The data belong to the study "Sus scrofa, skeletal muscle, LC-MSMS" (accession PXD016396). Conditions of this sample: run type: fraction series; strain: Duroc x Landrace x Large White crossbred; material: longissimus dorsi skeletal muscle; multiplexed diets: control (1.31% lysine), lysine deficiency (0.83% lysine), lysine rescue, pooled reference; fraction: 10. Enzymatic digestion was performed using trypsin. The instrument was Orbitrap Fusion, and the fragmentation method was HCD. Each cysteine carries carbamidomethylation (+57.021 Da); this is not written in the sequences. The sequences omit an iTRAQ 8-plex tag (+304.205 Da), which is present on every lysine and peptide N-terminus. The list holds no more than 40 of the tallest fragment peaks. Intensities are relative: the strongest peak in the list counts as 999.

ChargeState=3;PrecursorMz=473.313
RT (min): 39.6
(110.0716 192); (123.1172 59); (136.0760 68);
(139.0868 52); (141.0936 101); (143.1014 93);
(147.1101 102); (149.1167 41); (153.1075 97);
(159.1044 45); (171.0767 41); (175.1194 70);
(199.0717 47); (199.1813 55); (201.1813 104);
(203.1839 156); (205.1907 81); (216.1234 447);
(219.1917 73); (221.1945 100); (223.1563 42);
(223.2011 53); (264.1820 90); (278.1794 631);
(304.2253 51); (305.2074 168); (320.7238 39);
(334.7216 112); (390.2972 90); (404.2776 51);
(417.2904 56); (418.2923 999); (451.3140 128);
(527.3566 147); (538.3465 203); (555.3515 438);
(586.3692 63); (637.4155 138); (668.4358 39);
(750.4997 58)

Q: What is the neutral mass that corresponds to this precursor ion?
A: 1416.917 Da = 3 × (m/z − 1.00728).

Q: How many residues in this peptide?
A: The peptide has 7 residues.

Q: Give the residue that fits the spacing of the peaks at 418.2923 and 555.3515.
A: The gap is 137.0592, which matches histidine (H), residue mass 137.0589.

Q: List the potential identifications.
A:
* LHIIVSK 99%

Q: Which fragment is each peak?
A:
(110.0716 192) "imm H"; (123.1172 59) "?"; (136.0760 68) "?";
(139.0868 52) "?"; (141.0936 101) "?"; (143.1014 93) "?";
(147.1101 102) "?"; (149.1167 41) "?"; (153.1075 97) "?";
(159.1044 45) "?"; (171.0767 41) "?"; (175.1194 70) "?";
(199.0717 47) "?"; (199.1813 55) "?"; (201.1813 104) "?";
(203.1839 156) "?"; (205.1907 81) "?"; (216.1234 447) "?";
(219.1917 73) "?"; (221.1945 100) "?"; (223.1563 42) "?";
(223.2011 53) "?"; (264.1820 90) "?"; (278.1794 631) "b2 2+";
(304.2253 51) "?"; (305.2074 168) "?"; (320.7238 39) "?";
(334.7216 112) "b3 2+"; (390.2972 90) "a1"; (404.2776 51) "?";
(417.2904 56) "?"; (418.2923 999) "b1"; (451.3140 128) "y1";
(527.3566 147) "a2"; (538.3465 203) "y2"; (555.3515 438) "b2";
(586.3692 63) "?"; (637.4155 138) "y3"; (668.4358 39) "b3";
(750.4997 58) "y4"